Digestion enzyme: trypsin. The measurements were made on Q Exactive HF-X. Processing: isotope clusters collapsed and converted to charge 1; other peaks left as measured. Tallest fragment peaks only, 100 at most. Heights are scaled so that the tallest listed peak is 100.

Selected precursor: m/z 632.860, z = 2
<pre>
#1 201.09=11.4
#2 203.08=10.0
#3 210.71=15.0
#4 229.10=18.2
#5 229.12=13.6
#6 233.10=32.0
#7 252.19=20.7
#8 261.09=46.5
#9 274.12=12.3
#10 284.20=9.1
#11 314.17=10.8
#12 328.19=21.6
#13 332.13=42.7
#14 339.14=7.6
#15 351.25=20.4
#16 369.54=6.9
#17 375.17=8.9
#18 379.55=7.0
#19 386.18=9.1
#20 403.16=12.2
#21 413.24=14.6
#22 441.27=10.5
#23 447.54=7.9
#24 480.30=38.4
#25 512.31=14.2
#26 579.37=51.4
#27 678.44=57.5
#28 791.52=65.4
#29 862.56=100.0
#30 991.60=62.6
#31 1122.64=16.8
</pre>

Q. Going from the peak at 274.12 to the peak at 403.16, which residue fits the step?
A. Difference 129.04, in line with glutamate (E) (residue mass 129.04).

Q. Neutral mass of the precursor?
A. That works out to 1263.705 Da: (m/z − 1.00728) × 2.

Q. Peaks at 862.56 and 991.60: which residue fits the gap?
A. For a gap of 129.04, the match is glutamate (E), with residue mass 129.04.

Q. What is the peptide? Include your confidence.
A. AAMEALVVEVTK(+4.03)
Probability: 99%

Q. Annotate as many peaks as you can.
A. 201.09 = int(EA), 203.08 = int(AM), 233.10 = int(ME-CO), 252.19 = y2+, 261.09 = int(ME), 274.12 = b3+, 284.20 = int(ALV), 314.17 = int(EAL), 328.19 = int(VVE), 332.13 = int(AME), 351.25 = y3+, 375.17 = a4+, 403.16 = b4+, 413.24 = int(EALV), 441.27 = int(LVVE), 480.30 = y4+, 579.37 = y5+, 678.44 = y6+, 791.52 = y7+, 862.56 = y8+, 991.60 = y9+, 1122.64 = y10+

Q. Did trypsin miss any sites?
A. None present.